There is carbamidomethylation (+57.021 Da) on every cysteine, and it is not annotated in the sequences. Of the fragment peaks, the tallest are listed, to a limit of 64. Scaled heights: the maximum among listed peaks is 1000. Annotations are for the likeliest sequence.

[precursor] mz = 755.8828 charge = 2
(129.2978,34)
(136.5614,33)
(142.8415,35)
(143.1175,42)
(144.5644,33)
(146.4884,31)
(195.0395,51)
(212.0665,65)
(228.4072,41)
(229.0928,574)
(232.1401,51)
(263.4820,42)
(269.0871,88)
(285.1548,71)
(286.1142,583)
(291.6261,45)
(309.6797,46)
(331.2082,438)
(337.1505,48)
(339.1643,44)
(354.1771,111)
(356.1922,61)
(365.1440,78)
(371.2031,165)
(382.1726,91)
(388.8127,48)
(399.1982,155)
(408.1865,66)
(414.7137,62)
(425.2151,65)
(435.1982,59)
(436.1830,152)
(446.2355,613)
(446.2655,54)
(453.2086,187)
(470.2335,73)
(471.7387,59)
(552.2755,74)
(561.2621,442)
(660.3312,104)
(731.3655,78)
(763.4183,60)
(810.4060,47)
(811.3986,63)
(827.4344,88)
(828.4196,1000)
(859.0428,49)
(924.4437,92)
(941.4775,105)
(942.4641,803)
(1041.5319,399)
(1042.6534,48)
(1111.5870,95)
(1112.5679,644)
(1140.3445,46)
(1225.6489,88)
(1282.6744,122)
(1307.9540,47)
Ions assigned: 828.42 y8 | 942.46 y9 | 1112.57 y11 | 446.24 y4 | 286.11 b3 | 229.09 b2 | 561.26 y5 | 331.21 y3 | 1041.53 y10 | 453.21 b5-NH3 | 371.20 a4 | 399.20 b4 | 1282.67 y13 | 660.33 y6 | 924.44 y9-H2O | 382.17 b4-NH3 | 1225.65 y12 | 269.09 b3-NH3 | 731.37 y7 | 552.28 b6-NH3 | 470.23 b5 | 285.15 NGL internal | 212.07 b2-NH3 | 811.40 y8-NH3 | 414.71 y8^2 | 356.19 NGLA internal | 471.74 y9^2 | 232.14 y2 | 810.41 y8-H2O
First choice: NNGLAVNPAVN[+0.9840]DVGR 99%
PTMs: deamidation on N11
Molecular formula: C62H103N21O23
Calculated mass: 1509.7536 Da
Error: -1.7 ppm
Matched intensity: 81%
Cleavages seen: 12 of 14
Protein match: Cytochrome-c peroxidase (Fjoh_5007, A5F9V9)
Position in protein: 237-251
Order not shown by the fragments: G14-R15

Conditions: The sample originates from Flavobacterium johnsoniae UW101. Sample details: strain: UW101; extract: SDS-PAGE gel bands, trypsin digest. The digestion used trypsin. The peptides were measured on Orbitrap Fusion Lumos.